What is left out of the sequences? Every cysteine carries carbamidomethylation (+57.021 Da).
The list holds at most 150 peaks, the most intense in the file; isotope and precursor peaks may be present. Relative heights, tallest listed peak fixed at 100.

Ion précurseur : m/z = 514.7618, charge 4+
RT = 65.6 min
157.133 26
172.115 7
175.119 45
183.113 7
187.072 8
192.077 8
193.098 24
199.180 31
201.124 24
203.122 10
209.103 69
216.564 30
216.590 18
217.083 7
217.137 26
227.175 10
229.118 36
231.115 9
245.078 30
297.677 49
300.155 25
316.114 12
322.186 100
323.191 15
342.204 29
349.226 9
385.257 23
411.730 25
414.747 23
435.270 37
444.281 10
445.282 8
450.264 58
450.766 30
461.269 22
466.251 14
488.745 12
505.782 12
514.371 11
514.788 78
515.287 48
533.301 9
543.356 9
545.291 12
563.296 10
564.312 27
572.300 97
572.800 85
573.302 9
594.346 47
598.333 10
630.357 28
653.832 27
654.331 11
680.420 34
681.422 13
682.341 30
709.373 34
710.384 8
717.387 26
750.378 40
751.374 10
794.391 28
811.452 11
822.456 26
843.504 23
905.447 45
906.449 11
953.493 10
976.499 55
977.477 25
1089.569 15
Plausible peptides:
#1 AHLIEEGYDEAMGVRPLR: 0.99
Modifications: none
Monoisotopic mass: 2055.0208 Da
Share of listed intensity explained: 48%
Backbone bonds with an ion: 12 of 17
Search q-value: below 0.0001
Order not shown by the fragments: A1-H2, D9-E10, G13-R15, P16-L17
Fragment annotation:
y1: 175.119
internal EG: 187.072
internal LI-CO: 199.180
b2: 209.103
internal DE-CO: 217.083
internal LI: 227.175
internal DE: 245.078
internal EEG: 316.114
b3: 322.186
b3 isotope: 323.191
y6 2+: 349.226
y3: 385.257
y7 2+: 414.747
b4: 435.270
y8 2+: 450.264
y8 2+ isotope: 450.766
y9-H2O 2+: 505.782
y10-H2O 2+: 563.296
b5: 564.312
y10 2+: 572.300
y10 2+ isotope: 572.800
y10 2+ 2nd isotope: 573.302
y11 2+: 653.832
y11 2+ isotope: 654.331
y6-NH3: 680.420
y6-NH3 isotope: 681.422
y12 2+: 682.341
b7: 750.378
y7-NH3: 811.452
Looks chimeric with: IDLIIAGMSPTKER, charge 3, m/z 515.29; its peaks: b2 229.118, b3 342.204, y4 533.301, y5 630.357, y6 717.387, y8 905.447, y10 1089.569

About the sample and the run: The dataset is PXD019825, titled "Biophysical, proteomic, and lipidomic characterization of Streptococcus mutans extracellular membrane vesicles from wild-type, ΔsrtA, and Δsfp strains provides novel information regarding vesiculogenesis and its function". The origin of the sample is Streptococcus mutans serotype C. Conditions of this sample: material: cytoplasmic membrane; medium: Terleckyj defined medium; genotype: sfp deletion. Proteolysis: trypsin. Recorded on Q Exactive HF.